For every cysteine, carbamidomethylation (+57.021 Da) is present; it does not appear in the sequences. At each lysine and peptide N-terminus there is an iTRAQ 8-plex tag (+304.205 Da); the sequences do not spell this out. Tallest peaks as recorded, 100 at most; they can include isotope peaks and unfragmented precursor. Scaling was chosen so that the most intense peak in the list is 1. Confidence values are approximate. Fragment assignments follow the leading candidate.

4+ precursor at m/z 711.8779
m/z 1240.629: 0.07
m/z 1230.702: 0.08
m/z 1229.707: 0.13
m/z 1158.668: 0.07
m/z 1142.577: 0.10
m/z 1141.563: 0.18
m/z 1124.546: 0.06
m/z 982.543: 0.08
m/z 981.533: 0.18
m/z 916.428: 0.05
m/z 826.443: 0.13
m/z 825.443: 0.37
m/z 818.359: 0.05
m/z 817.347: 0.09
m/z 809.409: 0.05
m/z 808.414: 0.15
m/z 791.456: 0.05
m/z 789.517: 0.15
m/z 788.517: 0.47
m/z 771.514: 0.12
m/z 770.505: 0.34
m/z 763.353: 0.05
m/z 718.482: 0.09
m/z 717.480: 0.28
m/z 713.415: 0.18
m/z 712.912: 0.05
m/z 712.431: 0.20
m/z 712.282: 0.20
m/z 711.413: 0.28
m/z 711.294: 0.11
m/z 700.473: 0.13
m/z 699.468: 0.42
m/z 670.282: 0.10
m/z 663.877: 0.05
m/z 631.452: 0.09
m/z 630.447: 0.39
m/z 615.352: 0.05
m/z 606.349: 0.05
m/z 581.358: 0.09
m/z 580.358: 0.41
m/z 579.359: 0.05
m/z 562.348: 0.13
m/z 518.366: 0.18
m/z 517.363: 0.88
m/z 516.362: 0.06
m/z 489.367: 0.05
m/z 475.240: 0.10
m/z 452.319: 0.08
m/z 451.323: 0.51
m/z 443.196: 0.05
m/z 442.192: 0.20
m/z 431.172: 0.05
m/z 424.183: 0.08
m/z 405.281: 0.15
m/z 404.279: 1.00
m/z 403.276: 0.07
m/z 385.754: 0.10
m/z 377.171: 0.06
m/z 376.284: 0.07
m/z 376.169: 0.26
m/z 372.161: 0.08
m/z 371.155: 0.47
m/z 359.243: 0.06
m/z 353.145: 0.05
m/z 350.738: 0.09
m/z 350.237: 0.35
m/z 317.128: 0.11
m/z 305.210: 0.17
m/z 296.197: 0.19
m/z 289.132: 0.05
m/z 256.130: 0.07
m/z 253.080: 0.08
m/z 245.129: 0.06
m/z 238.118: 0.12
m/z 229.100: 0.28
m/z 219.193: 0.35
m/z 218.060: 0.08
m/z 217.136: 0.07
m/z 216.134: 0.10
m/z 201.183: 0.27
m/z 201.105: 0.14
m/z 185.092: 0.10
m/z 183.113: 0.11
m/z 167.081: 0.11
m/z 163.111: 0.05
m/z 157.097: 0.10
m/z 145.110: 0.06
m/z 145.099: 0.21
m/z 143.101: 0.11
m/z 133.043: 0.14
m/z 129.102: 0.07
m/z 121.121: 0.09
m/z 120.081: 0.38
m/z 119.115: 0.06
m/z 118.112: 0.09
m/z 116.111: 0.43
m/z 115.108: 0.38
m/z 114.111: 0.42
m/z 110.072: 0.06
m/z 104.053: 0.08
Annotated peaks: M immonium = 104.053; tag reporter = 114.111; tag reporter = 115.108; tag reporter = 116.111; tag reporter = 118.112; tag reporter = 119.115; tag reporter = 121.121; int. GV-CO = 129.102; C(cam) immonium = 133.043; int. GV = 157.097; int. PS-H2O = 167.081; int. PS = 185.092; int. PM-CO = 201.105; int. CG = 218.060; int. PM = 229.100; int. SAP-H2O = 238.118; int. SAP = 256.130; tag ion = 305.210; int. VCG = 317.128; int. PSAD = 371.155; int. PSAD isotope = 372.161; int. PMF = 376.169; a1+ = 376.284; int. PMF isotope = 377.171; b1+ = 404.279; b1+ isotope = 405.281; int. CGVN = 431.172; int. PSADA = 442.192; int. PSADA isotope = 443.196; y1+ = 451.323; int. PMFV = 475.240; a2+ = 489.367; b2+ = 517.363; b2+ isotope = 518.366; y2-H2O+ = 562.348; y2+ = 580.358; y2+ isotope = 581.358; b3+ = 630.447; b3+ isotope = 631.452; b4-H2O+ = 699.468; b4-H2O+ isotope = 700.473; b4+ = 717.480; b4+ isotope = 718.482; b5-H2O+ = 770.505; b5-H2O+ isotope = 771.514; b5+ = 788.517; b5+ isotope = 789.517; y4+ = 825.443; y4+ isotope = 826.443; y6+ = 981.533; y6+ isotope = 982.543; y7-NH3+ = 1124.546; y7+ = 1141.563; b9+ = 1158.668; b10+ = 1229.707; b10+ isotope = 1230.702; y8+ = 1240.629
Best match: VIISAPSADAPMFVCGVNMEK [almost certain, 99%]
Modifications: only the fixed ones
Chemical formula: C111[13C]14H206N30[15N]2O36S3
Theoretical neutral mass: 2843.4845 Da
Precursor mass error: -0.7 ppm
Explained intensity: 70%
Bonds covered: 13 of 20
Precursor neutral mass: 2843.482 Da
Stretches of unproven order: P6-D9, P11-F13, G16-V17, N18-M19

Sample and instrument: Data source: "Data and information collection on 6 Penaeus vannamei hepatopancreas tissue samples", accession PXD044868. The sample was obtained from Penaeus vannamei. Conditions of this sample: material: hepatopancreas; treatment: white spot syndrome virus infection; time: 12 h post infection. Digestion enzyme: trypsin. Data were collected on Q Exactive HF.